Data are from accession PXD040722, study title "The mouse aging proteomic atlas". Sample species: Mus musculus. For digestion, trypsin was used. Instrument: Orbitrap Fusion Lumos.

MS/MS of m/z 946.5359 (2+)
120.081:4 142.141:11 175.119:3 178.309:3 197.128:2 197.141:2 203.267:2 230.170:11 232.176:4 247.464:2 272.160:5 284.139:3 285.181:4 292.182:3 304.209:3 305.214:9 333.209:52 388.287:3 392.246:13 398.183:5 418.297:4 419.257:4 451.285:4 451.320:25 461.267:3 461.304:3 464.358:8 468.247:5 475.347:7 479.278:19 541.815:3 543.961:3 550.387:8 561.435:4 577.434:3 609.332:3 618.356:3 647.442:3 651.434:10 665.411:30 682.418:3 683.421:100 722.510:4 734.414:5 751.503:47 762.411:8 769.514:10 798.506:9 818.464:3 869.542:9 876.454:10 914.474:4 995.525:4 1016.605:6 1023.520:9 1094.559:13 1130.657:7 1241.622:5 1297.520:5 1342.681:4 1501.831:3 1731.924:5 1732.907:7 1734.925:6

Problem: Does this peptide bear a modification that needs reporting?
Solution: Yes, record a TMTpro tag on the N-terminus and a TMTpro tag on K11.

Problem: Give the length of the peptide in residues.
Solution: It has 11 residues.

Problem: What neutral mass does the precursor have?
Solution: In daltons, 1891.057, from (m/z − 1.00728) × 2.

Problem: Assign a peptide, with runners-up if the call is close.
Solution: (tmtpro)-SSPWNFAFTVK(tmtpro) 0.99

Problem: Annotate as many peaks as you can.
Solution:
y1 451.320
b2 479.278
b1 392.246
b7 1094.559
b5 876.454
y3 651.434
y4 798.506
b6 1023.520
intact tag 305.214
y5 869.542
y2 550.387
b4 762.411
y7 1130.657
y6 1016.605
internal PWN 398.183
a4 734.414
b8 1241.622
b9 1342.681
a2 451.285
imm F 120.081
a6 995.525
b2-H2O 461.267

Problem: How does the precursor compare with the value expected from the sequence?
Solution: The error is +4.4 ppm, given a calculated m/z of 946.5317.